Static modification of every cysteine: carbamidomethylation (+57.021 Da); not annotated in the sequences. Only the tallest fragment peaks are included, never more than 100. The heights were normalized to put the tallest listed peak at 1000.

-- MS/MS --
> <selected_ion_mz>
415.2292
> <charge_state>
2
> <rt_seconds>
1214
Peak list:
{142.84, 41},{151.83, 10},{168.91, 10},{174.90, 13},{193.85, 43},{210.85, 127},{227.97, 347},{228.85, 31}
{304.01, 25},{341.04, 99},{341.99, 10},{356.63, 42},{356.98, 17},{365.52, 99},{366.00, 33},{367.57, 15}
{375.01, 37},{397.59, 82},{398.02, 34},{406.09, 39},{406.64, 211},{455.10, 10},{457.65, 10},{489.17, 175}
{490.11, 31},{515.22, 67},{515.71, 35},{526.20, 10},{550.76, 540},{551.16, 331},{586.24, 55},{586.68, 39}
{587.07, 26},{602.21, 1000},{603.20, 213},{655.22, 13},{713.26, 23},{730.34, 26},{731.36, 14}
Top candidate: VQLNAER (confidence 99%)
Formula: C34H60N12O12
Error: -1.8 ppm
Intensity explained: 57%
Cleavages seen: 6 of 6
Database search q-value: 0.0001
Matched peaks:
y5	602.21
b2	227.97
y5+i	603.20
y4	489.17
b2-NH3	210.85
b3	341.04
y6(2+)	365.52
parent-H2O(2+)	406.09
y3	375.01
y4+i	490.11
y6	730.34
y2	304.01
y6-NH3	713.26
y6+i	731.36
b6	655.22
b4	455.10
b5	526.20

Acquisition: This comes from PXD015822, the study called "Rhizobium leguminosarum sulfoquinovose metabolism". The origin of the sample is Rhizobium cf. leguminosarum. Digestion: trypsin. Setup: LTQ Orbitrap Elite, CID. Fragment tolerance: 0.5 m/z.